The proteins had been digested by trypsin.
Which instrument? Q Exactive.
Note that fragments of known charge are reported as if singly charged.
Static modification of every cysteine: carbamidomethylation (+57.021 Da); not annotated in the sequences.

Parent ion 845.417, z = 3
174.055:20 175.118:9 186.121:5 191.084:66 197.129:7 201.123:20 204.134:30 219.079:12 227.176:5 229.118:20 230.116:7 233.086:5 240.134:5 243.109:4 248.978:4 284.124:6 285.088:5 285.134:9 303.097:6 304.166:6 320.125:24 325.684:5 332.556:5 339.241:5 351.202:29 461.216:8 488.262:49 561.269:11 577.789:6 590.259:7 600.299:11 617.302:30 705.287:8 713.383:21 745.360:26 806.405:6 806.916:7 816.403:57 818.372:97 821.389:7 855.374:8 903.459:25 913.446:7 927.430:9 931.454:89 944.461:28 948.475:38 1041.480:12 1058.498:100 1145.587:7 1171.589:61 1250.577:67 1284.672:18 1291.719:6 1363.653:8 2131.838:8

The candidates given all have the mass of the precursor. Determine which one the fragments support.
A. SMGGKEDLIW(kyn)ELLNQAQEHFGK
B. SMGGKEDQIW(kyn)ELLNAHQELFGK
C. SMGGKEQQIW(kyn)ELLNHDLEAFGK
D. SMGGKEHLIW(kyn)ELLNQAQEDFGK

Answer: A

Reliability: strong, 90%
Assigned peaks: 191.08 a2; 201.12 internal DL-CO; 204.13 y2; 219.08 b2; 227.18 internal LI; 229.12 internal DL; 243.11 internal NQ; 285.13 internal HF; 304.17 internal IW(kyn); 320.13 internal W(kyn)E; 351.20 y3; 461.22 b5; 488.26 y4; 561.27 b10^2; 577.79 y10-NH3^2; 590.26 b6; 617.30 y5; 705.29 b7; 745.36 y6; 816.40 y7; 818.37 b8; 903.46 a9; 913.45 b9-H2O; 927.43 y8-NH3; 931.45 b9; 944.46 y8; 1041.48 y9-NH3; 1058.50 y9; 1171.59 y10; 1250.58 b11; 1284.67 y11; 1363.65 b12